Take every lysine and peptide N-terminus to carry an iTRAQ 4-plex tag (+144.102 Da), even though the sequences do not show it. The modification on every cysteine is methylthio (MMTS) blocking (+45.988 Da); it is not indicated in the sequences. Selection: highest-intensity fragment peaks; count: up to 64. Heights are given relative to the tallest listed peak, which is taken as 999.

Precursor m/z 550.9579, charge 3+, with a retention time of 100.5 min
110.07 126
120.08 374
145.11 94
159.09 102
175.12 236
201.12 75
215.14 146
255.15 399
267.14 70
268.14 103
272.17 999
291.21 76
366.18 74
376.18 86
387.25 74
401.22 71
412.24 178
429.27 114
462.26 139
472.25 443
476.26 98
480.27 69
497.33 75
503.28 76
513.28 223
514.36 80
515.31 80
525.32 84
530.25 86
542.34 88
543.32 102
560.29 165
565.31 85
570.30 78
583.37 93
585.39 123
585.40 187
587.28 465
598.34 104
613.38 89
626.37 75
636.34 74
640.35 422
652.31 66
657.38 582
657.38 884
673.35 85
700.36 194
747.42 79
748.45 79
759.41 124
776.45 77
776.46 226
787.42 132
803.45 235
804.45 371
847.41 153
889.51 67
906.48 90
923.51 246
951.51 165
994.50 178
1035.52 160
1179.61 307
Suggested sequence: QRLDFFLDAEPR 0.99
Molecular formula: C72[13C]3H115N20[15N]O21
Calculated mass: 1649.8647 Da
Precursor mass error: -7.8 ppm
From protein: Acetyl-coenzyme A carboxylase carboxyl transferase subunit beta (accD, A0A2W1KC58)
Residues: 69-80
Ion assignments:
272.17: y(2)
657.38: b(4)
587.28: y(5)
472.25: y(4)
640.35: b(4)-17
255.15: y(2)-17
120.08: imm F
804.45: b(5)
1179.61: b(8)
175.12: y(1)
700.36: y(6)
412.24: b(2)-17
994.50: y(8)
951.51: b(6)
215.14: b(2)^2
787.42: b(5)-17
429.27: b(2)
476.26: b(6)^2
542.34: b(3)
376.18: internal LDF
525.32: b(3)-17
514.36: a(3)
776.45: a(5)

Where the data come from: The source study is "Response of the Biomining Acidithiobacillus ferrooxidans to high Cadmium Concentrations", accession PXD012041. Taxon: Acidithiobacillus ferrooxidans ATCC 53993. Sample details: strain: ATCC 53993; material: cells; itraq mix: control (114), adapted to 100 mM CdSO4 (115), 60 min shock in 75 mM CdSO4 (116). enzyme=trypsin. Acquired on TripleTOF 5600.